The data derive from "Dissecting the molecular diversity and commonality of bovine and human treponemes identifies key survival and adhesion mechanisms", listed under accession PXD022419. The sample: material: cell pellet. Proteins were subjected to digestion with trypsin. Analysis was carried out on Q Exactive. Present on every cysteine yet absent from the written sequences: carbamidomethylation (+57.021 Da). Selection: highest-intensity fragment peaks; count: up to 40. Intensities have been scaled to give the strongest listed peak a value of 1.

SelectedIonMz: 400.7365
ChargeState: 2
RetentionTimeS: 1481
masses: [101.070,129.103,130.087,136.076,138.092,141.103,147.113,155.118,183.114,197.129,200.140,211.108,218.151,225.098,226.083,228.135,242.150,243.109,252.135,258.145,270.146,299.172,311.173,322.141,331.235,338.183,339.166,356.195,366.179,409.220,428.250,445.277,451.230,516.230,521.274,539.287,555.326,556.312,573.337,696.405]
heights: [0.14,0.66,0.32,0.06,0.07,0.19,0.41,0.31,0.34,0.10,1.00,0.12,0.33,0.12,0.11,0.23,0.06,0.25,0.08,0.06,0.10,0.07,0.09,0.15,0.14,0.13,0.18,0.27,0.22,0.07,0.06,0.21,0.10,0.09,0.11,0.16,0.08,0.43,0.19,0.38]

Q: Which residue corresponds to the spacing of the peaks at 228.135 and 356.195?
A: The spacing of 128.060 matches glutamine (Q), whose residue mass is 128.059.

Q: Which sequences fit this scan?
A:
* NLQNLAK | 99%

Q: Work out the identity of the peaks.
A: 147.113 = y1, 218.151 = y2, 331.235 = y3, 445.277 = y4, 573.337 = y5, 228.135 = b2, 356.195 = b3, 129.103 = y1-H2O, 130.087 = y1-NH3, 428.250 = y4-NH3, 556.312 = y5-NH3, 211.108 = b2-NH3, 338.183 = b3-H2O, 339.166 = b3-NH3, 200.140 = a2, 242.150 = LQ internal, 243.109 = QN internal, 299.172 = NLA internal, 101.070 = imm. Q